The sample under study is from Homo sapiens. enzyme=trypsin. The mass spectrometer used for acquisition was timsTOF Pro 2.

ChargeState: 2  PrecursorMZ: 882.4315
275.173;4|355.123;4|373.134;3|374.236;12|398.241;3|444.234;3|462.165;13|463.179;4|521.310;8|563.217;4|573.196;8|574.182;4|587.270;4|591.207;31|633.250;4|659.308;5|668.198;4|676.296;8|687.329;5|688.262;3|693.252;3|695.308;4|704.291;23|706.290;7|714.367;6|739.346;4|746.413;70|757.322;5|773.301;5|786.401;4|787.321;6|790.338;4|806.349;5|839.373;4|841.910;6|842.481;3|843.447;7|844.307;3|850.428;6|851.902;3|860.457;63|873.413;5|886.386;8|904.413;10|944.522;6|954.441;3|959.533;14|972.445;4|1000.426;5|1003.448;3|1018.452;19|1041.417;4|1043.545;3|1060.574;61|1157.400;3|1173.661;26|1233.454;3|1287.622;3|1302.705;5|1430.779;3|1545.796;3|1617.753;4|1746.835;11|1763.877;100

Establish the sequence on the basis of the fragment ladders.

Precursor m/z 882.4315 at 2+ works out to 1762.848 Da neutral mass.

Reading the y ions from the C-terminus, with water plus a proton (19.018) as the start:
y2 275.173: +256.155 = a gap that may be K + Q (this step gives no order)
y3 374.236: +99.063 = V
y4 521.310: +147.074 = F
y6 746.413: +225.103 = a gap that may be P + Q (this step gives no order)
y7 860.457: +114.044 = N
y8 959.533: +99.076 = V
y9 1060.574: +101.041 = T
y10 1173.661: +113.087 = L/I
y11 1302.705: +129.044 = E
y12 1430.779: +128.074 = Q
y13 1545.796: +115.017 = D
Delta (MH+ - last y): 218.06 = a gap that may be A + M(+15.99), or M + S (this step gives no order)

Stepping through the b ions from the N-terminus, beginning from a proton (1.007):
b(n) 462.165: +461.158 = a gap (residues unknown)
b(n) 591.207: +129.042 = E
b(n) 704.291: +113.084 = L/I
b(n) 904.413: +200.122 = a gap that may be L/I + S, or T + V (this step gives no order)
b(n) 1018.452: +114.039 = N
b(n) 1617.753: +599.301 = a gap (residues unknown)
Mass difference, last b ion to MH+ minus H2O: 128.09 = K

Joining the ladders at b 1617.753 and y 275.173: 128.06 = Q

Sequence with mass gaps: <gap 218.06>DQELTVN<gap 225.103>FVQK. L stands for leucine or isoleucine, which have the same mass.

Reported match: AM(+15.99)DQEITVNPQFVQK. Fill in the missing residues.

- AM(+15.99): calculated 218.073, observed 218.06
- PQ: calculated 225.111, observed 225.103
The peptide's calculated mass is 1762.856 Da.

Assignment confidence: confident
Matched peaks: 275.17 (y2) | 374.24 (y3) | 521.31 (y4) | 746.41 (y6) | 860.46 (y7) | 959.53 (y8) | 1060.57 (y9) | 1173.66 (y10) | 1302.71 (y11) | 1430.78 (y12) | 1545.80 (y13) | 462.17 (b4) | 591.21 (b5) | 704.29 (b6) | 904.41 (b8) | 1018.45 (b9) | 1617.75 (b14) | 843.45 (y7-NH3) | 1043.55 (y9-NH3) | 573.20 (b5-H2O) | 574.18 (b5-NH3) | 787.32 (b7-H2O) | 886.39 (b8-H2O) | 1000.43 (b9-H2O) | 563.22 (a5) | 676.30 (a6) | 873.41 (p-H2O^2+) | 355.12 (int(DQE-H2O)) | 373.13 (int(DQE))